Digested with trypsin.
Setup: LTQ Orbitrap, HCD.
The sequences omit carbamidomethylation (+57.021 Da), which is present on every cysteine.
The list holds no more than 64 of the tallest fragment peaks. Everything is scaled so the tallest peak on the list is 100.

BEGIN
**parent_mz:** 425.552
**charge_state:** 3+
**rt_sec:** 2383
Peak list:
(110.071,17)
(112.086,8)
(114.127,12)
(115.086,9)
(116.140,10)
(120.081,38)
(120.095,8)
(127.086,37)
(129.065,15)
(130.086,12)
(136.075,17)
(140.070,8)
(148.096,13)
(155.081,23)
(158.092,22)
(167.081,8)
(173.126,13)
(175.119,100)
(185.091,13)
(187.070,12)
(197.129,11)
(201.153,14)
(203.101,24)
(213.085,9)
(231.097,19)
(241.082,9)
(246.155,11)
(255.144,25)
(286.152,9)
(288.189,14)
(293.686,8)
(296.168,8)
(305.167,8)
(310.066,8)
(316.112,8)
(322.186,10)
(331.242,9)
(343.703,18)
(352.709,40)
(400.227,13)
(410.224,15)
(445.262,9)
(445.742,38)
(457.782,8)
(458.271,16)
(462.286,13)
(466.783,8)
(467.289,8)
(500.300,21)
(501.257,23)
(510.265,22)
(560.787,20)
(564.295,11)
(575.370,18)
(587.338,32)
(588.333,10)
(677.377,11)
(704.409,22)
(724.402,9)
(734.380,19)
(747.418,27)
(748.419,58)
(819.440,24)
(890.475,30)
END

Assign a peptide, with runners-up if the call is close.
GPTEADELMK(+28.03)R 90%

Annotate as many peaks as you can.
112.09 → Imm-R-NH3
127.09 → a2+
155.08 → b2+
158.09 → y1-NH3+
175.12 → y1+
187.07 → internal AD
203.10 → internal TE-CO
213.09 → internal TE-H2O
231.10 → internal TE
288.19 → y4++
316.11 → internal EAD
331.24 → y2+
343.70 → y5-H2O++
352.71 → y5++
410.22 → y6++
445.26 → y3-NH3+
445.74 → y7++
462.29 → y3+
501.26 → y8-H2O++
510.27 → y8++
560.79 → y9++
575.37 → y4+
704.41 → y5+
819.44 → y6+
890.48 → y7+

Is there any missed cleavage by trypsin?
Zero.

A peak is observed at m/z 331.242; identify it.
What appears at m/z 331.242 is y2+, namely the last 2 residues (KR), charge 1+.